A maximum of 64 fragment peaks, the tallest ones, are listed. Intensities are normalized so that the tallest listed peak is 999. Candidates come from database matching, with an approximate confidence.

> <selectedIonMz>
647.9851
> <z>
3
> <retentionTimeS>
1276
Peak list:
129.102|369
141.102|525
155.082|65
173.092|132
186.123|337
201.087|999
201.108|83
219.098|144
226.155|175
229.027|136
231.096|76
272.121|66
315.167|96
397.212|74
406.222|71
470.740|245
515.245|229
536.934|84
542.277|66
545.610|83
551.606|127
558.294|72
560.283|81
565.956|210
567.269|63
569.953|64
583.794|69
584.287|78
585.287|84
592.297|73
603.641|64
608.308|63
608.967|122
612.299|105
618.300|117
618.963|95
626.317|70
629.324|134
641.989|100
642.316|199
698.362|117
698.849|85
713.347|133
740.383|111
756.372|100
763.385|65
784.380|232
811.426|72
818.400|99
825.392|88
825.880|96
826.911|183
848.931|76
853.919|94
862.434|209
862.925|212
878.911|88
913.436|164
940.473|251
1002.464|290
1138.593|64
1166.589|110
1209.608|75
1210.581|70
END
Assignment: [+57.0215]-KEEAPKAEPEKTEGAAEA, about even / K[+57.0215]EEAPKAEPEKTEGAAEA, less likely / KE[+57.0215]EAPKAEPEKTEGAAEA, less likely
Source protein: Brain acid soluble protein 1 (BASP1, P80723) | Measured neutral mass: 1940.933 Da
Explained peaks (top candidate):
201.087,y2-H2O+
186.123,b1+
1002.464,y10+
940.473,b8+
470.740,b8++
515.245,b4+
862.434,b16++
642.316,p-NH3+++
826.911,b15++
226.155,internal PK
219.098,y2+
698.362,b12++
740.383,b6+
1166.589,b10+
612.299,b5+
641.989,p-H2O+++
818.400,b15-NH3++
315.167,b2+
853.919,b16-NH3++
878.911,y17++
585.287,internal PEKTE
231.096,internal TE
397.212,b7-H2O++
811.426,b7+
406.222,b7++
583.794,b10++
272.121,y3-H2O+

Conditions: The sample was obtained from Homo sapiens. Sample details: material: frontal cortex; clinical group: Alzheimer's disease. Proteolytic enzyme: Lys-N. Precursors were fragmented using HCD; instrument: Orbitrap Eclipse.